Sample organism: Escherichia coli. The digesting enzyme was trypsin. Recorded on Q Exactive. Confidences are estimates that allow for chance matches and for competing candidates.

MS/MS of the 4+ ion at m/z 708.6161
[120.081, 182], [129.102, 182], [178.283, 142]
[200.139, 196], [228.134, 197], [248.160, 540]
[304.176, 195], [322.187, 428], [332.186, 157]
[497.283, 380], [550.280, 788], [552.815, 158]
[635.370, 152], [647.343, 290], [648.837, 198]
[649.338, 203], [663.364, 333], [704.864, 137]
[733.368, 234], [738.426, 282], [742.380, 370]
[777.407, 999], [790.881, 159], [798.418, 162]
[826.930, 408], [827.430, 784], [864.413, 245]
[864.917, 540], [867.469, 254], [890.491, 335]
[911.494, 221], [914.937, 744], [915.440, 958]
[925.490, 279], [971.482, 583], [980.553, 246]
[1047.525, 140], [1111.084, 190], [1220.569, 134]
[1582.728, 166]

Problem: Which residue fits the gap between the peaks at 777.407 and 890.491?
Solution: Difference 113.084, in line with leucine or isoleucine (L/I) (residue mass 113.084).

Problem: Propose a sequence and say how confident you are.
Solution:
1. HALPMINILTFDGDIRESAQVFDTK	very high, 99%

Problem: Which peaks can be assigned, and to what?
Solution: 120.081 is immonium F, 129.102 is y1-H2O, 200.139 is int(IN-CO), 228.134 is int(IN), 248.160 is y2, 304.176 is b3-H2O, 322.187 is b3, 332.186 is b6++, 550.280 is b5, 552.815 is b10++, 635.370 is a6, 647.343 is y11++, 663.364 is b6, 733.368 is y13++, 777.407 is b7, 790.881 is y14++, 864.413 is y15++, 890.491 is b8, 914.937 is y16++, 915.440 is y16++ isotope, 971.482 is y17++

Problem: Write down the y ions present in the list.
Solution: y2, y11, y13, y14, y15, y16 and y17.

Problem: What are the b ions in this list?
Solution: b3, b5, b6, b7, b8 and b10.

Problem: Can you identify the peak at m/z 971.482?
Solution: m/z 971.482 is assigned as y17++, that is, the last 17 residues (LTFDGDIRESAQVFDTK), charge 2+.